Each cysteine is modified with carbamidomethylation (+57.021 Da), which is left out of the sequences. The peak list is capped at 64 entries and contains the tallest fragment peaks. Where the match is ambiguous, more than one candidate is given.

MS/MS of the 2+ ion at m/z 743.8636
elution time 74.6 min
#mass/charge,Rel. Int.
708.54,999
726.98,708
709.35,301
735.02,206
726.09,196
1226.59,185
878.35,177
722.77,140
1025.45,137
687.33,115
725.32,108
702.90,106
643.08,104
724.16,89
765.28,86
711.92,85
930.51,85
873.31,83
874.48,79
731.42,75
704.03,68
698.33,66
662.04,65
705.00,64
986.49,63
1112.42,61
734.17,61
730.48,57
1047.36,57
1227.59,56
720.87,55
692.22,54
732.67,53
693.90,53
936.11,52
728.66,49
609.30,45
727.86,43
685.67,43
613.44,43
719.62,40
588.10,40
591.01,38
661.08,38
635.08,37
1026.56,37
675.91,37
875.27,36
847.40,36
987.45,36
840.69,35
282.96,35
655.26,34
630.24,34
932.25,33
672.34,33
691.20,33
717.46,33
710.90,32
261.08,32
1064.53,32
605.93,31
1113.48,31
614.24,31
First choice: IM[Oxidation]NSFINDIFEK
Reliability: 99%
Modified residues: oxidation on M2
Theoretical neutral mass: 1485.7174 Da
Precursor mass error: -3.2 ppm
Intensity explained: 21%
Bonds covered: 7 of 11
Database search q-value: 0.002
Observed mass: 1485.713 Da
Residues whose order the peaks leave open: N7-I9, F10-K12
Ion assignments:
- b2, 261.08
- b5, 609.30
- y11²⁺, 687.33
- precursor-H2O²⁺, 735.02
- y6, 765.28
- y7, 878.35
- y8, 1025.45
- y8+i, 1026.56
- b9-NH3, 1047.36
- b9, 1064.53
- y9, 1112.42
- y9+i, 1113.48
- y10, 1226.59
- y10+i, 1227.59

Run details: Digestion protease: trypsin. Peptide fragmentation: CID. The fragment scans are low resolution (about ±0.5 m/z).